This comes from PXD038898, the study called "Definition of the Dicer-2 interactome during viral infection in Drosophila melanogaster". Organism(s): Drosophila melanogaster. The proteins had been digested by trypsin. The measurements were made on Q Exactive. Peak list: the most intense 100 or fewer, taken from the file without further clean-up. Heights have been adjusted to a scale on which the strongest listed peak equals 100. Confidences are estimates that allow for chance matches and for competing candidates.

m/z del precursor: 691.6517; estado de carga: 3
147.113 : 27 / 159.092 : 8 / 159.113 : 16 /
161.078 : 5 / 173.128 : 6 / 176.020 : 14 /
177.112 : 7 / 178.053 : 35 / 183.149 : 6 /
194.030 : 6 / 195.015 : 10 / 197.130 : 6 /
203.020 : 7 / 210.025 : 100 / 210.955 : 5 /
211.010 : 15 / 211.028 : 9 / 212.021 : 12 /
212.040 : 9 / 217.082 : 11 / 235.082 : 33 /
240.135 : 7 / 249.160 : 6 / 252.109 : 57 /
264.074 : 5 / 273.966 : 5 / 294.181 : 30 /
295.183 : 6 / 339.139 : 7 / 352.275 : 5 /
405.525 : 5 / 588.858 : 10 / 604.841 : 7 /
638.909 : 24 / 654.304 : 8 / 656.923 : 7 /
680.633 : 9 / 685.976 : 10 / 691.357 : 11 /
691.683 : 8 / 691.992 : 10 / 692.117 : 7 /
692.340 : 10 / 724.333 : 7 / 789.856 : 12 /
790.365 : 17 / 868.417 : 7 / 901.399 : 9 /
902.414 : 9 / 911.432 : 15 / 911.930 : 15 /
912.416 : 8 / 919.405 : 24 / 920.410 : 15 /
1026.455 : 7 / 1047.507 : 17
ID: NHSGVSEDSLKEFSMMFK (90%)
Mods: none
Molecular formula: C89H137N23O30S2
Calculated monoisotopic mass: 2071.9343 Da
Precursor mass error: -0.5 ppm
Matched intensity: 42%
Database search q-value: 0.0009
Source protein: Spectrin alpha chain (alpha-Spec, P13395)
Location: 2258-2275
Order not fixed by the main ion series: N1-H2, G4-V5, S6-L10, F13-M16
Assignments:
mz,ion
147.113,y1
294.181,y2
790.365,y6
919.405,y7
1047.507,y8
789.856,y13++
911.432,y16++
252.109,b2
339.139,b3
1026.455,b10
901.399,y7-H2O
902.414,y16-H2O++
235.082,b2-NH3
685.976,prec-NH3+++
217.082,internal SE
295.183,y2 13C
911.930,y16++ 13C
920.410,y7 13C